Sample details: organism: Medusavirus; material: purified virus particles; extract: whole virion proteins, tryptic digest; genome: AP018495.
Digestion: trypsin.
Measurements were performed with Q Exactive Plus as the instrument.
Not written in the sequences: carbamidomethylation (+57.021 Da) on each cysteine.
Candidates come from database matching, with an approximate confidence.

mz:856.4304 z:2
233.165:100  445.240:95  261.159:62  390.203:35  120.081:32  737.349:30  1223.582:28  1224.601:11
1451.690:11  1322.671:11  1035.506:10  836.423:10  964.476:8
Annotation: 445.240 = y4+ | 737.349 = y6+ +YE | 836.423 = y7+ +V | 964.476 = y8+ +Q | 1035.506 = y9+ +A | 1223.582 = y11+ +ST | 1322.671 = y12+ +V | 261.159 = b2+ +FI | 390.203 = b3+ +E | 1451.690 = b13+ | 233.165 = a2+ | 120.081 = Imm-F
Proposed sequence: FIEVSTAQVYEPSNK
Match probability: 99%
Could also be: nothing close
Mods: none
Calculated monoisotopic mass: 1710.8465 Da
Precursor mass error: -0.1 ppm
Bond coverage: 9 of 14
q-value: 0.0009
Observed mass: 1710.846 Da